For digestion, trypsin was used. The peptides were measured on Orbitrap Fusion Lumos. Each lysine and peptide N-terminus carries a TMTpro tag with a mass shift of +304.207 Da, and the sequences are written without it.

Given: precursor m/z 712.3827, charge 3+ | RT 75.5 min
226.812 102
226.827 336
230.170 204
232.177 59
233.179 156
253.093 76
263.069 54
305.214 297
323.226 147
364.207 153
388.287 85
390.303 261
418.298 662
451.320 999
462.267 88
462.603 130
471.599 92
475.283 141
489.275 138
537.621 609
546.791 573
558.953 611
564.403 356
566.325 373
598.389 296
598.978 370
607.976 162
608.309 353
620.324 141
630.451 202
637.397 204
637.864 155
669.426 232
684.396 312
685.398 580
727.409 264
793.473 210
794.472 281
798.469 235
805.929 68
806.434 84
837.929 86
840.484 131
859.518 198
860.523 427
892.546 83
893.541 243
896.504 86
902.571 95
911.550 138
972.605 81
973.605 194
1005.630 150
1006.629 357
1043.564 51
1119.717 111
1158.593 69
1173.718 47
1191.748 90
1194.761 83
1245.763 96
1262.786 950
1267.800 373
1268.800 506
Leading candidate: LHGDLHDFMQWK
Chance of being right: 0.99
Other candidates: none
PTMs: only the fixed ones
Elemental formula: C86[13C]14H149N21[15N]4O24S
Explained intensity: 26%
Measured neutral mass: 2134.126 Da
Residues the ladder does not order: H2-D4, M9-Q10
Peak annotations: 305.214 [intact tag] | 364.207 [b4²⁺] | 390.303 [a1] | 418.298 [b1] | 451.320 [y1] | 489.275 [b6²⁺] | 546.791 [b7²⁺] | 620.324 [b8²⁺] | 637.397 [y2] | 727.409 [b4] | 840.484 [b5] | 896.504 [y4] | 1043.564 [y5] | 1158.593 [y6]